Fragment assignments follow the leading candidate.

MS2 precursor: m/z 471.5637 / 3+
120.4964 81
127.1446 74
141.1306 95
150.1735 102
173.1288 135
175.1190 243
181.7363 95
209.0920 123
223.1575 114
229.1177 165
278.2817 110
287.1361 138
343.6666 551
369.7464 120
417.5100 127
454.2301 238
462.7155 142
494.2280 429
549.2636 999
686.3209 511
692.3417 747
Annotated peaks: 549.2636: y5, 343.6666: y6++, 686.3209: y6, 494.2280: y9++, 175.1190: y1, 229.1177: internal LD, 209.0920: b2-NH3
ID: QPSLDSVHSEASR
Est. probability: 0.90
PTMs: none
Precursor error: +0.1 ppm
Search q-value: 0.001
Neutral mass: 1411.669 Da

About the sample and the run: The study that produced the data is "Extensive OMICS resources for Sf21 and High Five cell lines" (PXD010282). The study covers Spodoptera frugiperda and Trichoplusia ni. Conditions of this sample: strain: High Five; material: cells; extract: tryptic peptides, high pH reversed-phase prefractionated; method: MaxQuant Andromeda peak list, HCD FTMS. The protein sample was treated with trypsin for digestion. These are deconvoluted peaks, so an ion of higher charge, the precursor included, can appear at its 1+ m/z.